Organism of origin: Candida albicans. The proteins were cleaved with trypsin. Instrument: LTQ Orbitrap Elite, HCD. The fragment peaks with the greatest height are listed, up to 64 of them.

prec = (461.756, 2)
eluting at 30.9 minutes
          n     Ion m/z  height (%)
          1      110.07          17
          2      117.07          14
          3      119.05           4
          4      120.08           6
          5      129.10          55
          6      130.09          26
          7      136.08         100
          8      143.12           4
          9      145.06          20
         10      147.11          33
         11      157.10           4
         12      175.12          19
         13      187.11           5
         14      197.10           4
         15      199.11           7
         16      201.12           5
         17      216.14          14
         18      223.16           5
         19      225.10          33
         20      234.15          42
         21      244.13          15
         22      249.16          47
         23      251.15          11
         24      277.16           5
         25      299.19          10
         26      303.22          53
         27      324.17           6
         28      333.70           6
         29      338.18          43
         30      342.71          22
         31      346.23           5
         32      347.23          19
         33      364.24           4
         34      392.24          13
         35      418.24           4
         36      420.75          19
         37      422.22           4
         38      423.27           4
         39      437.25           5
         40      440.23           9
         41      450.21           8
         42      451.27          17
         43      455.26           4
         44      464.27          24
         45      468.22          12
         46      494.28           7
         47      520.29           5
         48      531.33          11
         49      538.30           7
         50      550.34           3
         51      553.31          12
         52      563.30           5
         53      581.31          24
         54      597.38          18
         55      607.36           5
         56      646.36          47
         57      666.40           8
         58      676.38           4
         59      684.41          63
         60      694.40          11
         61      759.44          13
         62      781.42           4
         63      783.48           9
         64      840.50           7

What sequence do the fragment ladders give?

In neutral form, the 2+ precursor at m/z 461.756 has a mass of 921.497 Da.

y ions read from the C-terminal end; the starting point is water plus a proton (19.018):
y1 175.12: +156.10 = R
y2 303.22: +128.10 = K
y3 418.24: +115.02 = D
y4 531.33: +113.09 = L/I
y5 646.36: +115.03 = D
y6 759.44: +113.08 = L/I
Whole peptide (MH+) minus the last y ion: 163.06 = Y

The peptide matched here is YIDLDKR; its mass is calculated as 921.492 Da. These steps cannot tell L from I.

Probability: 98%
Interpreted peaks:
- immonium Y, 136.08
- y1, 175.12
- a2, 249.16
- b2, 277.16
- y2, 303.22
- y3, 418.24
- y4, 531.33
- y5, 646.36
- y6, 759.44